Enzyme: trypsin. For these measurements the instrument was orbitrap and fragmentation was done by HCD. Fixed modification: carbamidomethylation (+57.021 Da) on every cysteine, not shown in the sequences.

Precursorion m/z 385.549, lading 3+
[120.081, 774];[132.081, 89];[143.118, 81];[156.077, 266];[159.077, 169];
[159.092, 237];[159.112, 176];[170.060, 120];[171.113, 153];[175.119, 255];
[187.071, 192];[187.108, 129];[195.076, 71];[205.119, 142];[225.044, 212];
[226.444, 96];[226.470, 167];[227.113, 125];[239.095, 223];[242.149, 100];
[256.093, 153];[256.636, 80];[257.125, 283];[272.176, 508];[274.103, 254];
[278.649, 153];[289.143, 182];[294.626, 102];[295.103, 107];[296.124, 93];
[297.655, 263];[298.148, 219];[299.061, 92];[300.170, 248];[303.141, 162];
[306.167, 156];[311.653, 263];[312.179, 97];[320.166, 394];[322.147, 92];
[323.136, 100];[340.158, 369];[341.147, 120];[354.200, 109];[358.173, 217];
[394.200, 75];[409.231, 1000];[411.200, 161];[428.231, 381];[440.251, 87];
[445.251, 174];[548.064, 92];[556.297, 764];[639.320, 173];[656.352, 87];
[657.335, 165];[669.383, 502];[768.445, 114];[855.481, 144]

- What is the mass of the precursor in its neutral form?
  Using (m/z − 1.00728) × 3, the mass is 1153.625 Da.

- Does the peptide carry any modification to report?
  No, nothing to report.

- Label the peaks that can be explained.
  120.081 -> immonium F, 143.118 -> a2, 171.113 -> b2, 175.119 -> y1, 205.119 -> y3^2, 256.093 -> internal-GES-H2O, 274.103 -> internal-GES, 278.649 -> y4^2, 312.179 -> y2, 409.231 -> y3, 556.297 -> y4, 669.383 -> y5, 768.445 -> y6, 855.481 -> y7

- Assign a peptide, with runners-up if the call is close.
  * LGESVLFPHR (confidence 0.99)

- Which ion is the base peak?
  m/z 409.231 is y3: the last 3 residues (PHR), charge 1+.

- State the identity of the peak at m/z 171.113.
  At m/z 171.113: b2, corresponding to the first 2 residues (LG), charge 1+.